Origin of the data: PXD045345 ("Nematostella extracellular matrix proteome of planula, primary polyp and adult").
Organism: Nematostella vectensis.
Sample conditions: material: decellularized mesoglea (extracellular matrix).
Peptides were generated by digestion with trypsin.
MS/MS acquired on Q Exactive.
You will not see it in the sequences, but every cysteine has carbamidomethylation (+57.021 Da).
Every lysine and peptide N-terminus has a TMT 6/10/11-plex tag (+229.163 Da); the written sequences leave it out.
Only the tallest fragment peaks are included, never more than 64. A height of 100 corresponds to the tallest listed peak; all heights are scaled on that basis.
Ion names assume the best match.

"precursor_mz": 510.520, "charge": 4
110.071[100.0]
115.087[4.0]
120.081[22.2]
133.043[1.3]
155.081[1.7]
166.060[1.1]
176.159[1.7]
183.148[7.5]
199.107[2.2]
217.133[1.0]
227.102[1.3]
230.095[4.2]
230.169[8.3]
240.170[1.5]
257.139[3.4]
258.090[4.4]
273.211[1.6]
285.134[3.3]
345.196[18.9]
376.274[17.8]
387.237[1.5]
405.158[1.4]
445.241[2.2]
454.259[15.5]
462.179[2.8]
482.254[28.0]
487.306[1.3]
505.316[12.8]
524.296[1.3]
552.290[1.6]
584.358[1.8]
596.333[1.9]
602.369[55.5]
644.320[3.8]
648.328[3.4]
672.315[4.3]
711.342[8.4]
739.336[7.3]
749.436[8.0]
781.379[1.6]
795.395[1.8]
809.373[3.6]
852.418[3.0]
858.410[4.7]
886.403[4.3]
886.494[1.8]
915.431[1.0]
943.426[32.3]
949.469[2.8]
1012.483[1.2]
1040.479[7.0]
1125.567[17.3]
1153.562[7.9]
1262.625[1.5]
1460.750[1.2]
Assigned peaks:
376.274: y1
505.316: y2
602.369: y3
749.436: y4
886.494: y5
1460.750: y10
345.196: b1
482.254: b2
739.336: b4
886.403: b5
943.426: b6
1040.479: b7
1153.562: b8
487.306: y2-H2O
584.358: y3-H2O
454.259: a2
711.342: a4
858.410: a5
915.431: a6
1012.483: a7
1125.567: a8
155.081: int. GP
199.107: int. PE-CO
227.102: int. PE
230.095: int. PC-CO
257.139: int. HF-CO
258.090: int. PC
285.134: int. HF
405.158: int. PCF
462.179: int. PCFG
672.315: int. PCFGPI
110.071: imm. H
120.081: imm. F
133.043: imm. C(cam)
230.169: cleaved tag
Match: DHPCFGPIHFPEK, probability 0.99
Molecular formula: C89[13C]8H141N21[15N]2O23S; Intensity explained: 90%; Cleavages seen: 12 of 12; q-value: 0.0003; Taxon: Nematostella vectensis; Measured neutral mass: 2038.051 Da; Order not shown by the fragments: none